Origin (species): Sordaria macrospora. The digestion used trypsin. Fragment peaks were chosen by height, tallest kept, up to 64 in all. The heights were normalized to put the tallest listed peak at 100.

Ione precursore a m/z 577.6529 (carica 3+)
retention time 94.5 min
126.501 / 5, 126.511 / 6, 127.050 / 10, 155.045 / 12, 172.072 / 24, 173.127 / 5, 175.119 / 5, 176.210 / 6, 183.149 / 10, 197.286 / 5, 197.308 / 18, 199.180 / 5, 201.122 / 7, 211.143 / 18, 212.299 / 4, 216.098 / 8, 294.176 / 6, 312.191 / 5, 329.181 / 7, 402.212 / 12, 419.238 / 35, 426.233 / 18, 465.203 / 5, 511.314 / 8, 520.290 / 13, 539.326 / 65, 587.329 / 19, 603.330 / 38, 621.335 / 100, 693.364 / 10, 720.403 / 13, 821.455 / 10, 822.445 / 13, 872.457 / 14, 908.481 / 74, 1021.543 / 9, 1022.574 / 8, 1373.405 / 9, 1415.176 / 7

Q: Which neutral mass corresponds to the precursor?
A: Computed: 1729.937 Da. Method: (m/z − 1.00728) × 3.

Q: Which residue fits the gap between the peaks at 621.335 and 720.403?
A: Peak-to-peak difference 99.068; matches valine (V), residue mass 99.068.

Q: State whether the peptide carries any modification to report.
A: None.

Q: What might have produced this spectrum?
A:
- GNPLTNIISTVTTPFR: very high

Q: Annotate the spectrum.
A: 621.335 -> y5+; 908.481 -> y8+; 603.330 -> y5-H2O+; 419.238 -> y3+; 172.072 -> b2+; 211.143 -> PL internal; 426.233 -> NPLT internal; 720.403 -> y6+; 520.290 -> y4+; 402.212 -> y3-NH3+; 155.045 -> b2-NH3+; 183.149 -> PL-CO internal; 821.455 -> y7+; 216.098 -> TN internal; 329.181 -> LTN internal; 201.122 -> IS internal; 175.119 -> y1+; 173.127 -> IS-CO internal; 312.191 -> PLT internal

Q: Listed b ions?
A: b2.